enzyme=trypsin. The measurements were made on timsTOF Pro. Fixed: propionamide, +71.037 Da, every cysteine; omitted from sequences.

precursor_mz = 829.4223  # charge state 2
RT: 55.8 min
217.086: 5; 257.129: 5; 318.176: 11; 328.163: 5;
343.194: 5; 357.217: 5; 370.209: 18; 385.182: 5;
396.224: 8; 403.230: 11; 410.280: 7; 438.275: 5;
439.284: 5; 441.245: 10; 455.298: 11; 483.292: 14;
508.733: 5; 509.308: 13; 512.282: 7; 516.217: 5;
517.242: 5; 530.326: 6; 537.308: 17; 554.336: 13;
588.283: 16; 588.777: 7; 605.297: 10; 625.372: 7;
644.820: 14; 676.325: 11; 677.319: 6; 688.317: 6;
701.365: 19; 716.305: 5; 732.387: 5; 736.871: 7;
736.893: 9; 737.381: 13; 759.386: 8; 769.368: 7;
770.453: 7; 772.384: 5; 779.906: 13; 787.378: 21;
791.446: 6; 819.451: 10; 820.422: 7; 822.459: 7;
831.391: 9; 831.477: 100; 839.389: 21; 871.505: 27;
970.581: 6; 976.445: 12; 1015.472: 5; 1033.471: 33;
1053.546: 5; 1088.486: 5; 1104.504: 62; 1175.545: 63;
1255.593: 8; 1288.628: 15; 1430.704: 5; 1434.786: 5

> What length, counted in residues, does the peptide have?
Length: 16 residues.

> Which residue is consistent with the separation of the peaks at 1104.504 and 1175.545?
The difference is 71.041, which corresponds to alanine (A), residue mass 71.037.

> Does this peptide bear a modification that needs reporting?
None to report.

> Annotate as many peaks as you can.
- 257.13: b3
- 370.21: b4
- 403.23: y3
- 455.30: a5
- 483.29: b5
- 508.73: y9-NH3^2
- 517.24: y9^2
- 537.31: b6-NH3
- 554.34: b6
- 588.28: y11^2
- 605.30: y5
- 625.37: b7
- 644.82: y12^2
- 676.33: y6
- 701.37: y13^2
- 736.87: y14^2
- 819.45: b9
- 820.42: parent-H2O^2
- 839.39: y7
- 976.45: y8
- 1015.47: y9-H2O
- 1033.47: y9
- 1053.55: b11
- 1104.50: y10
- 1175.55: y11
- 1255.59: b13
- 1288.63: y12

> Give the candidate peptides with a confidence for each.
#1 GQALLAAGHYASDEVR (99%)